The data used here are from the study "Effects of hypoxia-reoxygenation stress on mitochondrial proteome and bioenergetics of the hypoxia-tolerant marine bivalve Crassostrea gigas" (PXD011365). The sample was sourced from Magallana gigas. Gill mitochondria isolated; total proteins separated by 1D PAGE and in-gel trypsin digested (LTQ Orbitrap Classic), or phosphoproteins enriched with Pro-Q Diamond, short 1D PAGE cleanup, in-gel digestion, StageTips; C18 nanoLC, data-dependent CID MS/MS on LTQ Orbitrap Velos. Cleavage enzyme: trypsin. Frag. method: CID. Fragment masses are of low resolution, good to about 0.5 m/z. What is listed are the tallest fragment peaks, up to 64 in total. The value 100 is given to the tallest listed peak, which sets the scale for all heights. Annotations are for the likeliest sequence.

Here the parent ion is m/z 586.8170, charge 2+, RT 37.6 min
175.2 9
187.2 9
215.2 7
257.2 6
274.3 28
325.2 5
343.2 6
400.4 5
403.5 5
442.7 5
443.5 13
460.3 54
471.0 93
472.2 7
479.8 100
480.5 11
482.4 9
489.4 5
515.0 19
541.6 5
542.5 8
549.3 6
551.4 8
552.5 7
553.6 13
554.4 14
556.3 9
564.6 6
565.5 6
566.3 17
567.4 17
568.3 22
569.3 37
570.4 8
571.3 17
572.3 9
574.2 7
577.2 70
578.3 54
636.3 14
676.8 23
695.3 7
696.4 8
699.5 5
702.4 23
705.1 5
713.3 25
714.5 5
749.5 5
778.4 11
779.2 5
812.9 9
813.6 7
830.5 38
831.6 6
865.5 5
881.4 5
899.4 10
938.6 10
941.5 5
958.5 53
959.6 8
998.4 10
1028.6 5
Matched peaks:
ion	m/z
y1 +R	175.2
y2 +V	274.3
y4 +GE	460.3
y6 +IE	702.4
y7 +Q	830.5
y8 +Q	958.5
y8(2+)	479.8
b2 +TI	215.2
b3 +Q	343.2
b6 +QIE	713.3
b8 +GE	899.4
b9 +V	998.4
y2-NH3	257.2
y5-H2O	571.3
y8-NH3	941.5
b3-H2O	325.2
b5-H2O	566.3
b6-H2O	695.3
b6-NH3	696.4
b8-H2O	881.4
a2	187.2
b4 or y8-H2O(2+)	471.0
y7+i	831.6
y8+i	959.6
Possible identities:
1. TIQQIEGEVR: near certain
Mods: none | Elemental formula: C49H85N15O18 | Mass error: -0.2 ppm | Share of listed intensity explained: 53% | Bonds covered: 6 of 9 | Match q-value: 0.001